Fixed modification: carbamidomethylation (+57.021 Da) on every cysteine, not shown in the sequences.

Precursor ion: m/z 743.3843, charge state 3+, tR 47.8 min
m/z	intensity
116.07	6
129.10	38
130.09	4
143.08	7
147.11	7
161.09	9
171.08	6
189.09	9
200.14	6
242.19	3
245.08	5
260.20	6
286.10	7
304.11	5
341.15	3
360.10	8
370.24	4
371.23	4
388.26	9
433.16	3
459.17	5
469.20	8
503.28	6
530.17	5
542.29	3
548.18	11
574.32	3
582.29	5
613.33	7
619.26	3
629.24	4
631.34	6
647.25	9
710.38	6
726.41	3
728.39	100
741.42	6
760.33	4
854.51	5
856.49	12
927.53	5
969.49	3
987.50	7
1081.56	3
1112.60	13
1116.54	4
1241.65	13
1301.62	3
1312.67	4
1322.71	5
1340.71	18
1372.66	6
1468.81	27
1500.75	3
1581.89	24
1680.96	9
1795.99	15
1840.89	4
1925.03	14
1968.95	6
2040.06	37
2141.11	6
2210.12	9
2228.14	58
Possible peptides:
1. STDEDVIKVEGQAKPGAS[Formyl]QIK: 0.90
Modifications: formylation on S18
Chemical formula: C94H158N26O36
Intensity explained: 93%
Cleavages seen: 19 of 20
Precursor neutral mass: 2227.131 Da
Order taken from the database: G11-Q12
Ion assignments:
116.07	6	unassigned
129.10	38	y1-H2O
130.09	4	y1-NH3
143.08	7	unassigned
147.11	7	y1
161.09	9	a2
171.08	6	b2-H2O
189.09	9	b2
200.14	6	AK internal
242.19	3	y2-H2O
245.08	5	DE internal
260.20	6	y2
286.10	7	b3-H2O
304.11	5	b3
341.15	3	PGAS[Formyl] internal
360.10	8	DED internal
370.24	4	y3-H2O
371.23	4	y3-NH3
388.26	9	y3
433.16	3	b4
459.17	5	DEDV internal
469.20	8	PGAS[Formyl]Q internal
503.28	6	y4
530.17	5	b5-H2O
542.29	3	unassigned
548.18	11	b5
574.32	3	y5
582.29	5	PGAS[Formyl]QI internal
613.33	7	y6-H2O
619.26	3	a6
629.24	4	b6-H2O
631.34	6	y6
647.25	9	b6
710.38	6	y7-H2O
726.41	3	unassigned
728.39	100	y7
741.42	6	unassigned
760.33	4	b7
854.51	5	unassigned
856.49	12	y8
927.53	5	y9
969.49	3	b9-H2O
987.50	7	b9
1081.56	3	unassigned
1112.60	13	y11
1116.54	4	b10
1241.65	13	y12
1301.62	3	b12
1312.67	4	unassigned
1322.71	5	y13-H2O
1340.71	18	y13
1372.66	6	b13
1468.81	27	y14
1500.75	3	b14
1581.89	24	y15
1680.96	9	y16
1795.99	15	y17
1840.89	4	b18
1925.03	14	y18
1968.95	6	b19
2040.06	37	y19
2141.11	6	y20
2210.12	9	unassigned
2228.14	58	precursor

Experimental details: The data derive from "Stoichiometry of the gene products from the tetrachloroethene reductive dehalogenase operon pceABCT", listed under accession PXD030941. Enzymatic digestion was performed using trypsin. Instrument for these spectra: Orbitrap Exploris 480.